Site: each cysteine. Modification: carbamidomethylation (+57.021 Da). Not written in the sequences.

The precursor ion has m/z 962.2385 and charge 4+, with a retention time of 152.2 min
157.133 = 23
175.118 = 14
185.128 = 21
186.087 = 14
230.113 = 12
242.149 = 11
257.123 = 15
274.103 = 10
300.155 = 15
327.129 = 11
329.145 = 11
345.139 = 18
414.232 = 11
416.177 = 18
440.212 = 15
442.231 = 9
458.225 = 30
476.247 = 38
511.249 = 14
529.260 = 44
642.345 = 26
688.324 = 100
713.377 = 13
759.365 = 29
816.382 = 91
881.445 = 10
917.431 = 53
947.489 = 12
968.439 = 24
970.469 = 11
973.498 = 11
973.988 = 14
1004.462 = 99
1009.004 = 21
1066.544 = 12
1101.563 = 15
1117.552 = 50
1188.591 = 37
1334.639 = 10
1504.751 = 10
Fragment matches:
688.324  y6+
1004.462  y10+
816.382  y8+
917.431  y9+
1117.552  y11+
529.260  b6+
476.247  y4+
1188.591  y12+
458.225  b5+
759.365  y7+
642.345  b7+
157.133  a2+
185.128  b2+
345.139  int DSAA
257.123  int ANA
440.212  b5-H2O+
300.155  b3+
186.087  int AN
511.249  b6-H2O+
175.118  y1+
713.377  b8+
230.113  y4-NH3++
1066.544  b11-NH3+
329.145  int AEQ
242.149  int QI
274.103  int DSA
442.231  int LAEQ
Interpretation: ALDSAALAEQIAAVLTHPDAALQMANAALSTGAPDATER (confidence 0.90)
Modified residues: none
Elemental formula: C163H269N47O58S
Precursor mass error: -0.4 ppm
Matched intensity: 82%
Backbone bonds with an ion: 15 of 38
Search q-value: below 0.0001
Precursor neutral mass: 3844.925 Da

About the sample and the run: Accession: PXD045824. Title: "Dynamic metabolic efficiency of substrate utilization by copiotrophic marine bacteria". The study covers Alteromonas macleodii and Ruegeria pomeroyi DSS-3. Experimental condition: strain: DSS-3; material: cells; medium: acetate. Proteolysis was carried out with trypsin. The mass spectrometer used for acquisition was Orbitrap Fusion.